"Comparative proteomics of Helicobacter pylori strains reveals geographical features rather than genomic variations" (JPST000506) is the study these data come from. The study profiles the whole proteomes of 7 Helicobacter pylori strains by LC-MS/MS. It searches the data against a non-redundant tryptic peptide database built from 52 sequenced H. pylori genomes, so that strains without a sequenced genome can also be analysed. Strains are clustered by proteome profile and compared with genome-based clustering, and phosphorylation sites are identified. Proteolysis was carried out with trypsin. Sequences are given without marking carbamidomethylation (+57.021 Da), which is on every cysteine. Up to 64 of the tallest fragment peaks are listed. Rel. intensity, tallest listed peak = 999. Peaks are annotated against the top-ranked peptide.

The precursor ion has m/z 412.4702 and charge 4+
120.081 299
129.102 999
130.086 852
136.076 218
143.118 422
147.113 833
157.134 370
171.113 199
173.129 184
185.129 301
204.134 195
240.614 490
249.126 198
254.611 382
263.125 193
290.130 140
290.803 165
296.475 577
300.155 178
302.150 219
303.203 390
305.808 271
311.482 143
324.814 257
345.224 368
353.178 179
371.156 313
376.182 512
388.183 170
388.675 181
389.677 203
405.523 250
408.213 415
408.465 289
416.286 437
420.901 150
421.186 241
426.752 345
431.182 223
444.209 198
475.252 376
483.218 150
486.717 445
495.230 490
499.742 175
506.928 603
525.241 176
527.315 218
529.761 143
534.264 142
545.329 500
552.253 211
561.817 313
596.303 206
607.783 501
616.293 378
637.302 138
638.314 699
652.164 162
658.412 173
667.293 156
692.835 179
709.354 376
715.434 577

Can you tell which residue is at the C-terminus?
Lysine [K].

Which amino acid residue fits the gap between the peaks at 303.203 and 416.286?
Gap 113.083: leucine or isoleucine (L/I), residue mass 113.084.

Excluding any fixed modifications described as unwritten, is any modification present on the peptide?
No, nothing to report.

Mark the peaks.
147.113 y1 +K | 303.203 y3 +GV | 416.286 y4 +L | 545.329 y5 +E | 658.412 y6 +I | 715.434 y7 +G | 426.752 y8++ +H | 561.817 y11++ +AAQ | 506.928 y15+++ | 388.183 b4 | 525.241 b5 +H | 263.125 b5++ | 311.482 b9+++ | 495.230 b10++ +G | 616.293 b12++ +IE | 129.102 y1-H2O | 130.086 y1-NH3 | 527.315 y5-H2O | 371.156 b4-NH3 | 254.611 b5-NH3++ | 290.130 b6-NH3++ | 389.677 b8-NH3++ | 486.717 b10-NH3++ | 607.783 b12-NH3++ | 692.835 b14-NH3++ | 408.213 parent-NH3++++ | 143.118 GI-CO internal | 171.113 GI internal | 300.155 GIE internal | 408.465 parent-NH3++++ iso1

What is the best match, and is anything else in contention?
1) KGSDHAAQHGIELGVK | 0.99

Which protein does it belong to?
BabA (babA, A0A0A8TVY3, Helicobacter pylori), residues 703 to 718; number of other genes with the same peptide: 10.

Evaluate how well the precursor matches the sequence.
The theoretical value, m/z 412.4707, yields a relative error of -1.2 ppm.